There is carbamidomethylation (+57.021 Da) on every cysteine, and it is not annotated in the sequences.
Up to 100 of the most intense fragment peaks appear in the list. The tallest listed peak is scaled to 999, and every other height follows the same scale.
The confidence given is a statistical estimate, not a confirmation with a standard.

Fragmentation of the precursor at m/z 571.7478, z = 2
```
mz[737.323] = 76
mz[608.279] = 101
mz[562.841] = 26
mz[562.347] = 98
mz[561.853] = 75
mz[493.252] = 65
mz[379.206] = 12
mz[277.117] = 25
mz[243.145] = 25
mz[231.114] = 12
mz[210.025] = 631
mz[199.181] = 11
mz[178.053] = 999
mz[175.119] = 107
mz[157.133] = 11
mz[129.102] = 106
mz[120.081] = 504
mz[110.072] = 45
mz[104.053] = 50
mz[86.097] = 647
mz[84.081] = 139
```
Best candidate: (pyro)-QFFEDNGFR
Estimated confidence: 99%
Modified residues: cyclisation to pyroglutamate on the N-terminus; Error: -1.6 ppm; Matched intensity: 23%; Bond coverage: 5 of 8; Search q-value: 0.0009; Source protein: Lipoprotein (PP_1238, Q88NH1); Position in protein: 121-129; Protein's organism: Pseudomonas putida; Measured neutral mass: 1141.481 Da; Order taken from the database: Q1-F3, G7-F8
What each peak is:
- y1, 175.119
- y3, 379.206
- y4, 493.252
- y5, 608.279
- y6, 737.323
- a2, 231.114
- immonium F, 120.081

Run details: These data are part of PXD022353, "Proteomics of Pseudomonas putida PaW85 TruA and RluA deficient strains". Sample from Pseudomonas putida KT2440. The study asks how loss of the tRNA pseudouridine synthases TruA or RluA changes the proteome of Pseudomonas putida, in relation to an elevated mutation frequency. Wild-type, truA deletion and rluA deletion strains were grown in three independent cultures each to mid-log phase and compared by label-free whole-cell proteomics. Sample conditions: strain: PaW85 (KT2440 isogenic); material: whole cells; genotype: truA deletion; medium: M9 glucose + casamino acids; time: mid-log phase. For digestion, trypsin was used. MS instrument: LTQ Orbitrap XL.